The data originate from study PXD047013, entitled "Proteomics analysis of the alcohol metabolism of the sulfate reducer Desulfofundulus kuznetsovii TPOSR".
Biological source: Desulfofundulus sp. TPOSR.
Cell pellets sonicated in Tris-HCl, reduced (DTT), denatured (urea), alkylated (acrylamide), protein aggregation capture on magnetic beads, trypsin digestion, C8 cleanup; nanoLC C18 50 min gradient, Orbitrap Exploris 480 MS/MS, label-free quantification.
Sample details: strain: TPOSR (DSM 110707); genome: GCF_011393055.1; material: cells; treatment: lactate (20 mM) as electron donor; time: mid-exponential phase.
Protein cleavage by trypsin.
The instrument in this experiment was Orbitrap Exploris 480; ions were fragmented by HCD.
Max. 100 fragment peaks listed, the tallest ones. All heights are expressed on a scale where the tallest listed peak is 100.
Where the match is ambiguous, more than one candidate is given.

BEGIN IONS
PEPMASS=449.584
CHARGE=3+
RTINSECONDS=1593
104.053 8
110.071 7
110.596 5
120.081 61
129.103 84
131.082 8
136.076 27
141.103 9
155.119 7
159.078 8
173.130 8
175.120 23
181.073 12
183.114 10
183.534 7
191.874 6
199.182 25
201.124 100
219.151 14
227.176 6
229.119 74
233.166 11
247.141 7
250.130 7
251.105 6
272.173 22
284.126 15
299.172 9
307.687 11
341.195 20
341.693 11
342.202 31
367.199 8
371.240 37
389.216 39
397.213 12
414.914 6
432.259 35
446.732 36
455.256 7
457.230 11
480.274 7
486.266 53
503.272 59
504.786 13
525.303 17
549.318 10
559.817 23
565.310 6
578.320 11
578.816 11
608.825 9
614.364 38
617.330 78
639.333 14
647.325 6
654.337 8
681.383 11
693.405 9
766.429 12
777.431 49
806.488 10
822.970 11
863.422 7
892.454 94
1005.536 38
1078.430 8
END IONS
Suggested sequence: IDIIDYKDVPR
Reliability: 99%
PTMs: none
Monoisotopic mass: 1345.7242 Da
Source protein: Small ribosomal subunit protein bS18 (rpsR, A0A1M6D4E3)
Precursor neutral mass: 1345.730 Da
Order not shown by the fragments: none
Peak identities: 136.08 (imm Y), 175.12 (y1), 199.18 (int II-CO), 201.12 (a2), 227.18 (int II), 229.12 (b2), 272.17 (y2), 299.17 (y5-NH3++), 307.69 (y5++), 342.20 (b3), 371.24 (y3), 389.22 (y6++), 446.73 (y7++), 457.23 (int DIID), 486.27 (y4), 503.27 (y8++), 559.82 (y9++), 608.83 (y10-NH3++), 614.36 (y5), 617.33 (y10++), 777.43 (y6), 892.45 (y7), 1005.54 (y8)